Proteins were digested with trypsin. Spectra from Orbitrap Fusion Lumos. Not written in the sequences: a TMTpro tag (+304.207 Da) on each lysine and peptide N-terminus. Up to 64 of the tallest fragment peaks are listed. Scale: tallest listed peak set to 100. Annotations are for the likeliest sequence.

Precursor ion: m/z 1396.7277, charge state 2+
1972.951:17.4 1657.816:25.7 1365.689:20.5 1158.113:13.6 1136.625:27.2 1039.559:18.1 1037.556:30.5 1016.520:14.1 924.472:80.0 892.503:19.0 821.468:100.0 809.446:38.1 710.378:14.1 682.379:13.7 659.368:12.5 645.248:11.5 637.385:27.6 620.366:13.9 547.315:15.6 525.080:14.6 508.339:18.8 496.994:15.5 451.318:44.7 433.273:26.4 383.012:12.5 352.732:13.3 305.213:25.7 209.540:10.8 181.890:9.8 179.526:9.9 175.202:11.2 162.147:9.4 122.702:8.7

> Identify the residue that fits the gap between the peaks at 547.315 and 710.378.
The interval measures 163.063 and matches tyrosine (Y), residue mass 163.063.

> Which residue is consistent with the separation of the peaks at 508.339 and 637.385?
A difference of 129.046 is observed; it matches glutamine (Q) with deamidation, residue mass 129.043.

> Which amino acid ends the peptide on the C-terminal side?
Lysine [K].

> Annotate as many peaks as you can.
{"y1": 451.318, "y2": 508.339, "y3": 637.385, "y5": 821.468, "y6": 892.503, "b1": 433.273, "b2": 547.315, "b3": 710.378, "b4": 809.446, "b5": 924.472, "b6": 1037.556, "b7": 1136.625, "a3": 682.379, "cleaved tag": 305.213}

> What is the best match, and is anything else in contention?
QNYVDLVSSLSSSSEAPSQ[Deamidated]GK (confidence 99%)

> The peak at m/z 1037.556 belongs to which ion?
m/z 1037.556: b6, the first 6 residues (QNYVDL), charge 1+.

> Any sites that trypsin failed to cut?
Missed sites: 0.

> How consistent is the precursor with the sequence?
The computed m/z is 1396.7259; the error is therefore +1.3 ppm.